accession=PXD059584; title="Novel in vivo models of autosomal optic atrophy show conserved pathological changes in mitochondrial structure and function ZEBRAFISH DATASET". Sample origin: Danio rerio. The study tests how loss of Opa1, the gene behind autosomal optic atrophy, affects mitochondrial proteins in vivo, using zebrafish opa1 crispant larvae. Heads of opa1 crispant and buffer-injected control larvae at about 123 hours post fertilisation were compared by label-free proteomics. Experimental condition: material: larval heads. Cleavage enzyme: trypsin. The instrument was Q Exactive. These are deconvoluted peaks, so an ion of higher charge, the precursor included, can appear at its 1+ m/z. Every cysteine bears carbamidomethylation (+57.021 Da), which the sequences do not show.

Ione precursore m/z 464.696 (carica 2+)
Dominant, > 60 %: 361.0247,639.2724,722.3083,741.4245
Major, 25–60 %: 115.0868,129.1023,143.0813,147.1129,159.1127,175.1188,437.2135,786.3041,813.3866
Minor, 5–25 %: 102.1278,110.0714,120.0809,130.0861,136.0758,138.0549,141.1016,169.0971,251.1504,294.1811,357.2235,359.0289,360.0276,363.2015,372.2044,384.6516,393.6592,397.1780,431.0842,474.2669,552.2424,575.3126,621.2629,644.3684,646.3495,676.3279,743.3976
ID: AAM[Oxidation]SDFDR
Conf.: 0.99
Alternatives: none in contention
Intensity explained: 44% | Bonds covered: 5 of 7 | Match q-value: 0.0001 | Neutral mass: 927.377 Da | Stretches of unproven order: F6-D7
What each peak is:
a2	115.0868
immonium F	120.0809
b2	143.0813
y1	175.1188
y6-18(2+)	384.6516
y6(2+)	393.6592
y3	437.2135
y4	552.2424
y5-18	621.2629
y5	639.2724
y6-64	722.3083
y6	786.3041